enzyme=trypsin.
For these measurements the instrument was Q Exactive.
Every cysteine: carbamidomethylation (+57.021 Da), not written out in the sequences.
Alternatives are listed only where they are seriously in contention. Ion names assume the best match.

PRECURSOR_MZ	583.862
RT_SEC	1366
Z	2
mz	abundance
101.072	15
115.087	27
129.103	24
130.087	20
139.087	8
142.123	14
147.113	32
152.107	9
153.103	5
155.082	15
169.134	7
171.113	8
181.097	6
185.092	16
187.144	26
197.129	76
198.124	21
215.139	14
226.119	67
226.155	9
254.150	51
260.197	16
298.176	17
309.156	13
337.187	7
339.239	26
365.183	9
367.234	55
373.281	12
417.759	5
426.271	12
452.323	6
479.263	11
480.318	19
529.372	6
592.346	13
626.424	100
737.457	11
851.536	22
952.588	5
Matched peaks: 101.072 Q immonium | 129.103 y1-H2O | 130.087 y1-NH3 | 147.113 y1 | 155.082 internal PG | 187.144 a2 | 197.129 b2-H2O | 198.124 internal PQ-CO | 215.139 b2 | 226.119 internal PQ | 254.150 internal PGV | 260.197 y2 | 298.176 b3-H2O | 367.234 internal PGVI | 373.281 y3 | 417.759 y8-NH3²⁺ | 426.271 y8²⁺ | 479.263 internal PQPGV | 480.318 internal PGVII | 529.372 y5 | 592.346 internal PQPGVI | 626.424 y6 | 737.457 y7-NH3 | 851.536 y8 | 952.588 y9
Putative peptide: LTTPQPGVIIK
Reliability: 99%
Elemental formula: C54H95N13O15 | Monoisotopic mass: 1165.7071 Da | Explained intensity: 79% | Precursor neutral mass: 1165.709 Da